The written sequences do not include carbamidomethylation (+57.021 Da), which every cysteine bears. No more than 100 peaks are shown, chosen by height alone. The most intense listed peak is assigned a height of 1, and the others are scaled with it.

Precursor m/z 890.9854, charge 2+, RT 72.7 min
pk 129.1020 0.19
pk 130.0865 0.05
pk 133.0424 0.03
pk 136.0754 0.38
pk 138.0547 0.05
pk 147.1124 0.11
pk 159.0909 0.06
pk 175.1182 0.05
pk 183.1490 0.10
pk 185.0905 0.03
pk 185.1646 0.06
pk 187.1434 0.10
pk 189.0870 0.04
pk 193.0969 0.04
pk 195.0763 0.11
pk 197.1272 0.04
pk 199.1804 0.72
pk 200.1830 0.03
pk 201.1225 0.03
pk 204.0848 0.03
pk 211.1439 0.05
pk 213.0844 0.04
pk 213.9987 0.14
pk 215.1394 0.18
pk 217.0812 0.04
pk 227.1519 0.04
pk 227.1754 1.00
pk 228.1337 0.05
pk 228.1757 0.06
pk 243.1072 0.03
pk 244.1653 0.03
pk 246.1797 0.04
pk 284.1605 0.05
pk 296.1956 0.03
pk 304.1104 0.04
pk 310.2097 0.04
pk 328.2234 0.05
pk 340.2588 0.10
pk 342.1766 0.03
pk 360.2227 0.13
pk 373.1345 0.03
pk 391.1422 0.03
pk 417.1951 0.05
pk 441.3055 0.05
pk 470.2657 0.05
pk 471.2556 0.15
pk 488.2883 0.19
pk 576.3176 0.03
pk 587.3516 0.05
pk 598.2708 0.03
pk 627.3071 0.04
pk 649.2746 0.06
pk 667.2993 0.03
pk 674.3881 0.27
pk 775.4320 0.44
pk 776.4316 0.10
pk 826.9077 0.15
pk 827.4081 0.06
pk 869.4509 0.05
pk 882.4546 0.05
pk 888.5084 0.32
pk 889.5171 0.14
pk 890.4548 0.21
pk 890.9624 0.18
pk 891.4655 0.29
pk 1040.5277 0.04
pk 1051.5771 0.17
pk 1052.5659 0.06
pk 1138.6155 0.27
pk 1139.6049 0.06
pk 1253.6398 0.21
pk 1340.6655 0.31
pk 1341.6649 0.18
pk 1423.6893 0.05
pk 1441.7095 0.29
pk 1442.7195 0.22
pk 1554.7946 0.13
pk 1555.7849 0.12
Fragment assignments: 129.1020 y1-H2O | 130.0865 y1-NH3 | 136.0754 Imm-Y | 147.1124 y1 | 187.1434 internal-LT-CO | 189.0870 internal-TS | 197.1272 internal-LT-H2O | 199.1804 a2 | 200.1830 a2 M+1 | 215.1394 internal-LT | 227.1754 b2 | 228.1337 internal-VQ | 243.1072 internal-QN | 246.1797 y2 | 310.2097 internal-LLT-H2O | 328.2234 internal-LLT | 340.2588 b3 | 342.1766 internal-VQN | 360.2227 y3 | 391.1422 internal-TSDS | 417.1951 internal-LTSD | 441.3055 b4 | 471.2556 y4-NH3 | 488.2883 y4 | 587.3516 y5 | 674.3881 y6 | 775.4320 y7 | 776.4316 y7 M+1 | 888.5084 y8 | 889.5171 y8 M+1 | 1051.5771 y9 | 1138.6155 y10 | 1253.6398 y11 | 1340.6655 y12 | 1341.6649 y12 M+1 | 1423.6893 y13-H2O | 1441.7095 y13 | 1442.7195 y13 M+1 | 1554.7946 y14 | 1555.7849 y14 M+1
Putative peptide: ILLTSDSYLTSVQNVK [high]
Chemical formula: C79H133N19O27 | Bonds covered: 14 of 15 | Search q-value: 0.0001 | Taxon: Dreissena polymorpha

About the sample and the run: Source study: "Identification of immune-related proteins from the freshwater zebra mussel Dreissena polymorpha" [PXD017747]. The sample was sourced from Dreissena polymorpha. Proteolysis: trypsin. Mass spectrometer used: Q Exactive HF.